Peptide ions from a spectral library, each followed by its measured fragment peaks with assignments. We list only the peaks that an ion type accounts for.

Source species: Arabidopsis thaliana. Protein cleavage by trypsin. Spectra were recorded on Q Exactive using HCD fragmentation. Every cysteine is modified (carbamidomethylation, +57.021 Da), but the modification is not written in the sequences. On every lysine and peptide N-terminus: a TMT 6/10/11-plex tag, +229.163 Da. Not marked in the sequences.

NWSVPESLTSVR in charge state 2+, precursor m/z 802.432
112.086	6	Imm-R-NH3
158.091	12	y1-NH3
159.112	7	internal SV-CO
175.118	65	y1
187.107	6	internal SV
227.101	14	internal PE
230.169	85	intact tag
257.159	8	y2-NH3
274.186	7	y2
296.123	11	internal PES-H2O
314.133	18	internal PES
316.216	22	a1
344.212	69	b1
361.217	8	y3
427.219	7	internal PESL
445.239	7	y4-NH3
462.265	5	y4
502.295	27	a2
528.261	6	internal PESLT
530.289	31	b2
589.326	11	a3
599.311	16	b3-H2O
600.299	8	b3-NH3
617.321	82	b3
662.380	36	y6
688.396	27	a4
698.378	21	b4-H2O
716.389	96	b4
793.426	16	precursor-H2O 2+
793.921	30	precursor-NH3 2+
870.465	6	y8-H2O
871.450	15	y8-NH3
888.474	100	y8
942.483	17	b6
987.541	20	y9
1011.500	9	b7-H2O
1029.515	17	b7
1074.574	47	y10
1142.596	6	b8
1243.639	8	b9
1260.651	37	y11
Estimated confidence: 0.99

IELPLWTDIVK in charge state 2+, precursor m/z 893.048
159.091	6	Imm-W
183.148	5	internal LP-CO
211.142	7	internal LP
230.169	73	intact tag
315.258	24	a1
343.254	29	b1
376.273	41	y1
397.224	4	internal PLW
444.300	13	a2
472.295	100	b2
475.341	17	y2
557.383	18	a3
585.379	52	b3
588.424	30	y3
613.295	9	internal PLWTD
682.432	9	b4
703.455	10	y4
795.514	20	b5
804.503	14	y5
981.600	7	b6
990.586	15	y6
1103.671	6	y7
1197.669	14	b8
1200.717	30	y8
1313.787	7	y9
1442.844	7	y10
Estimated confidence: 0.99

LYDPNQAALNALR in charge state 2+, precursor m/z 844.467
136.076	3	Imm-Y
158.092	4	y1-NH3
175.118	20	y1
212.102	4	internal PN
230.169	49	intact tag
271.175	3	y2-NH3
288.202	2	y2
299.171	5	internal ALN
315.258	18	a1
340.161	6	internal PNQ
343.253	29	b1
359.239	3	y3
370.207	2	internal AALN
411.197	3	internal PNQA
456.252	3	y4-NH3
478.320	4	a2
482.231	4	internal PNQAA
506.315	11	b2
621.341	76	b3
657.402	4	y6
728.439	4	y7
832.441	5	b5
835.463	3	precursor-H2O 2+
835.956	4	precursor-NH3 2+
856.497	3	y8
932.503	2	a6
960.489	3	b6
961.506	2	b6 M+1
970.528	2	y9
1031.525	4	b7
1050.566	6	y10-NH3
1067.591	100	y10
1102.564	5	b8
1182.619	6	y11
1345.677	10	y12
Estimated confidence: 0.99